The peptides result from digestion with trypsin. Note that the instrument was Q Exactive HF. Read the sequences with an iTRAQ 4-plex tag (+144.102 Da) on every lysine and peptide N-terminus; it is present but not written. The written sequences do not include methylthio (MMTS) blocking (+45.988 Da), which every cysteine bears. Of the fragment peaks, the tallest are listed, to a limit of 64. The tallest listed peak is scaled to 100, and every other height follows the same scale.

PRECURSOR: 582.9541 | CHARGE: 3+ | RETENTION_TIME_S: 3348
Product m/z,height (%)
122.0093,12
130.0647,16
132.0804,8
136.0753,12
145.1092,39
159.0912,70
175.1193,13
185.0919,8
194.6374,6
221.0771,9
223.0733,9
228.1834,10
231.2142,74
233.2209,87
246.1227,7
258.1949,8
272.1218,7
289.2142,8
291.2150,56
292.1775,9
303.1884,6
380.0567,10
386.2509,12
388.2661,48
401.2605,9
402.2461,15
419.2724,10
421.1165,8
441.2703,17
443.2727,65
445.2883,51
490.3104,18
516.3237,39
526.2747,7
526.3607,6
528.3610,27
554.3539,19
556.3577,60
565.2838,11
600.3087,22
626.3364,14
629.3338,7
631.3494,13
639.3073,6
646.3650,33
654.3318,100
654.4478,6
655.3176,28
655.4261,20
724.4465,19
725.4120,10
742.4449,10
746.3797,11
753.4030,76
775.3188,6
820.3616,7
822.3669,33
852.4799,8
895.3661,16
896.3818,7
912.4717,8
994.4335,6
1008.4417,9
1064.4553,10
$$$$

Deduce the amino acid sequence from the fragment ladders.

The neutral mass is 1745.840 Da for the 3+ precursor at m/z 582.9541.

y ions, from the C-terminus, starting at water plus a proton (19.018):
y1 291.2150: +272.1972 = K(+144.10)
y2 388.2661: +97.0511 = P
y3 445.2883: +57.0222 = G
y4 516.3237: +71.0354 = A
y5 631.3494: +115.0257 = D
y6 746.3797: +115.0303 = D
y7 895.3661: +148.9864 = C(+45.99)
y8 994.4335: +99.0674 = V
Remaining mass between the last y ion and MH+: 752.41 = a stretch of undetermined residues

b series (read from the N-terminus; start 1.007, a proton):
b1 292.1775: +291.1702 = F with the terminal +144.10
b3 526.2747: +234.0972 = perhaps A + Y, or F + S, or H + P (order unknown)
b 654.3318: +128.0571 = perhaps Q, or A + G (order unknown)
b 753.4030: +99.0712 = V
b 852.4799: +99.0769 = V

From these steps alone: F[gap 234.0972][gap 128.0571]VVCDDAGPK.

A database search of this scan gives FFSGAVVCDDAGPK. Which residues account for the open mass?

Gap 234.0972 -> FS (234.100)
Gap 128.0571 -> GA (128.059)
Total: 1745.836 Da calculated, 1745.840 Da from the precursor.

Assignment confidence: firm
Annotation:
654.3318,b5
753.4030,b6
291.2150,y1
445.2883,y3
388.2661,y2
516.3237,y4
145.1092,cleaved tag
895.3661,y7
626.3364,a5
631.3494,y5
746.3797,y6
565.2838,b4-H2O
725.4120,a6
380.0567,CDD internal
292.1775,b1
852.4799,b7
526.2747,b3
194.6374,y2++
994.4335,y8